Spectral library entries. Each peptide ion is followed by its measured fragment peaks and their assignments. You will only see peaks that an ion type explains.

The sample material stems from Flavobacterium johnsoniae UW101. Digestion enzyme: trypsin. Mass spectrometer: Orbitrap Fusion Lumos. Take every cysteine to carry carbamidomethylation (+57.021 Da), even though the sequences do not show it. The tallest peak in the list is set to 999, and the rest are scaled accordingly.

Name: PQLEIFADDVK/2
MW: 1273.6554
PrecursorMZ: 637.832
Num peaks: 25
120.080 194 imm F
129.101 235 y1-H2O
130.085 171 y1-NH3
147.112 278 y1
198.122 275 a2
226.117 999 b2
243.133 192 LE internal
246.180 351 y2
261.158 62 IF internal
302.098 89 ADD internal
334.138 81 FAD internal
339.202 229 b3
356.216 75 LEI internal
361.207 175 y3
449.165 210 FADD internal
468.243 249 b4
476.234 143 y4
547.270 189 y5
694.338 296 y6
728.389 69 b6
807.422 242 y7
936.461 217 y8
1049.547 385 y9
1160.580 115 y10-NH3
1177.608 72 y10
P(correct): 0.99

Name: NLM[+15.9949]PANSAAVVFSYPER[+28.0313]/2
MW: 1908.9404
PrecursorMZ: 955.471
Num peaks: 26
169.096 45 PA internal
200.138 155 a2
203.149 54 y1
228.133 249 b2
245.094 46 M[+15.9949]P internal
283.138 102 PAN internal
311.170 207 b3-CH4SO
357.156 53 b3-H2O
370.169 39 PANS internal
375.168 178 b3
412.217 176 y3-NH3
429.243 153 y3
512.244 91 PANSAA internal
592.306 61 y4
679.339 98 y5
826.403 208 y6
923.473 45 prec-CH4SO 2+
925.471 296 y7
1024.539 175 y8
1095.574 252 y9
1166.612 182 y10
1253.642 235 y11
1367.684 229 y12
1438.719 88 y13
1518.750 70 y14-NH3
1535.772 999 y14
P(correct): 0.90

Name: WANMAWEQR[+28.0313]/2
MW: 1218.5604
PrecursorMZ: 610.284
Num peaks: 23
159.091 890 imm W
186.123 81 y1-NH3
203.149 60 y1
218.095 49 NM-CO internal
230.128 335 a2
246.090 71 NM internal
258.122 289 b2
314.181 116 y2-NH3
317.127 113 ANM internal
331.207 507 y2
355.139 88 b3-NH3
372.165 239 b3
460.249 217 y3
601.771 61 prec-NH3 2+
629.301 89 y4-NH3
646.327 399 y4
700.338 46 y5-NH3
717.364 643 y5
848.403 336 y6
945.421 115 y7-NH3
962.445 999 y7
1016.455 103 y8-NH3
1033.481 603 y8
P(correct): 0.90

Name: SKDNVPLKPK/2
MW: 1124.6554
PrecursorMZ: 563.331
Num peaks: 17
129.101 999 y1-H2O
130.085 53 y1-NH3
147.112 120 y1
198.122 50 b2-H2O
216.133 147 b2
226.154 100 y2-H2O
244.164 487 y2
331.160 146 b3
339.237 388 PLK internal
372.258 89 y3
428.176 53 b4-NH3
516.275 77 a5
544.269 178 b5
582.394 484 y5
795.500 122 y7
882.500 85 b8
910.531 314 y8
P(correct): 0.99

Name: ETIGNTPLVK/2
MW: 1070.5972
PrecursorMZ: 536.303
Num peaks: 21
129.101 85 y1-H2O
130.085 92 y1-NH3
147.112 165 y1
183.148 48 PL-CO internal
203.101 141 a2
211.143 101 PL internal
213.085 267 b2-H2O
231.096 105 b2
246.180 127 y2
273.117 46 GNT internal
285.154 49 IGN internal
310.211 89 PLV internal
326.169 72 b3-H2O
456.315 477 y4
557.362 157 y5
598.279 52 b6-H2O
671.405 160 y6
710.415 101 y7-H2O
711.401 152 y7-NH3
728.425 999 y7
841.509 316 y8
P(correct): 0.99